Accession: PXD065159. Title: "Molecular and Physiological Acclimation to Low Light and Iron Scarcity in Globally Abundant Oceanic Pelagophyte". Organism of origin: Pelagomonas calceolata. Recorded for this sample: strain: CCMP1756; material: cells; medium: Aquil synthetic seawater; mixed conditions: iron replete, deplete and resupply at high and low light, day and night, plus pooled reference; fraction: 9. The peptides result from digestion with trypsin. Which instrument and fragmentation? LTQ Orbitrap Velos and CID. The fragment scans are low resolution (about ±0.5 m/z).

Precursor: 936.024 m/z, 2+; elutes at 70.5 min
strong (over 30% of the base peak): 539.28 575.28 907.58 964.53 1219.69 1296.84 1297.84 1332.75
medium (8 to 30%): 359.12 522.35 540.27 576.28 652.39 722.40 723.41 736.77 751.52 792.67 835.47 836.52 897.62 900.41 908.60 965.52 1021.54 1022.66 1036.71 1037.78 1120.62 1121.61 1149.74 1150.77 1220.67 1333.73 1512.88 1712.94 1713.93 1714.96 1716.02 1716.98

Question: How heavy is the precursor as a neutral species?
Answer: That works out to 1870.033 Da: (m/z − 1.00728) × 2.

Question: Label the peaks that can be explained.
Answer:
359.12,b1
522.35,y5-NH3
539.28,y5
540.27,y5 M+1
575.28,b3
576.28,b3 M+1
652.39,y6
722.40,b4
723.41,b4 M+1
751.52,y7
835.47,b5
836.52,b5 M+1
907.58,y9
908.60,y9 M+1
964.53,b6
965.52,b6 M+1
1021.54,b7
1022.66,b7 M+1
1036.71,y10
1037.78,y10 M+1
1120.62,b8
1121.61,b8 M+1
1149.74,y11
1150.77,y11 M+1
1219.69,b9
1220.67,b9 M+1
1296.84,y12
1297.84,y12 M+1
1332.75,b10
1333.73,b10 M+1
1512.88,y14

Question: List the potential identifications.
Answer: (tmt)-ETDFLEGVVLPPGLR
Est. probability: 0.99

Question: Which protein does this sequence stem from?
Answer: Peptidase S74 domain-containing protein (PECAL_4P16590, A0A8J2SK08), residues 746 to 760; number of other genes with the same peptide: 1.